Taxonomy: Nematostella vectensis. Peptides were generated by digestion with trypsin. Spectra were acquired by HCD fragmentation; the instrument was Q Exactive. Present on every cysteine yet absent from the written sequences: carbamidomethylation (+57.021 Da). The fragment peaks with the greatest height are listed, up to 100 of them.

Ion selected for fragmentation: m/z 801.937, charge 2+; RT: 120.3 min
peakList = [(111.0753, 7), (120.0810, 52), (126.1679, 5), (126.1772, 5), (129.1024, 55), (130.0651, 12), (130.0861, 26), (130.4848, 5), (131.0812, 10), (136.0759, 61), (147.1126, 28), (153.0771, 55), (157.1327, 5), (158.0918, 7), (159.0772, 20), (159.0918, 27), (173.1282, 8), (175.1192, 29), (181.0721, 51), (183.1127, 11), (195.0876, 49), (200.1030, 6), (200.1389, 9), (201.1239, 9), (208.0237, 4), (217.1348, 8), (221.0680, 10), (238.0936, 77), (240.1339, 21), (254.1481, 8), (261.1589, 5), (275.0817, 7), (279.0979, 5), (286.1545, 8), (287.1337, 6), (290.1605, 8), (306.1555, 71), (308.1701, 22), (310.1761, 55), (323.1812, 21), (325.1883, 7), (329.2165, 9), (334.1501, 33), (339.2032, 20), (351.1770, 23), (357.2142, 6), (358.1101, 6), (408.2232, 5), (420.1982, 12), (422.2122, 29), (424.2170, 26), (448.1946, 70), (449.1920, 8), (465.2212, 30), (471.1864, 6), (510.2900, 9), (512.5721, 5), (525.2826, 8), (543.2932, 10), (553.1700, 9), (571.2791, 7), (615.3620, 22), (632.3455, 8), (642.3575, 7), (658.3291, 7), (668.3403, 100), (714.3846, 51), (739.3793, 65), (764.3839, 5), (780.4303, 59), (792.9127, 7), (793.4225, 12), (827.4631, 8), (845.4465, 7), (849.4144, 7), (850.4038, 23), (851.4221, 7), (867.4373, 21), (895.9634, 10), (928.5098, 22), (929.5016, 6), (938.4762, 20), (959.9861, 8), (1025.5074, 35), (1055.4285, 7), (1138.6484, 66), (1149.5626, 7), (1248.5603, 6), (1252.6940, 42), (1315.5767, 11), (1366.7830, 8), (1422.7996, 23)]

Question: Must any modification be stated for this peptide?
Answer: Yes, specifically carbamylation on the N-terminus.

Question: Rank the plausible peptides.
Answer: (+43.01)-HGINPLTIGFSIYK (confidence 90%)

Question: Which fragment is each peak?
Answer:
- y1, 147.1126
- y2, 310.1761
- y4, 510.2900
- y6, 714.3846
- y7, 827.4631
- y8, 928.5098
- y10, 1138.6484
- y11, 1252.6940
- y13, 1422.7996
- b1, 181.0721
- b2, 238.0936
- b3, 351.1770
- b4, 465.2212
- y1-H2O, 129.1024
- y1-NH3, 130.0861
- b4-NH3, 448.1946
- b6-NH3, 658.3291
- a1, 153.0771
- a3, 323.1812
- precursor-NH3^2, 793.4225
- int SI-CO, 173.1282
- int SI-H2O, 183.1127
- int SI, 201.1239
- int INP, 325.1883
- Imm-F, 120.0810
- Imm-Y, 136.0759

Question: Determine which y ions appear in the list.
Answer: y1, y2, y4, y6, y7, y8, y10, y11 and y13.

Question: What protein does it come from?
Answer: Uncharacterized protein (NEMVEDRAFT_v1g243450, A7S7W7), residues 397 to 410.

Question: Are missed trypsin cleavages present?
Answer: No missed cleavages.

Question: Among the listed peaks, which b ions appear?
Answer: b1, b2, b3 and b4.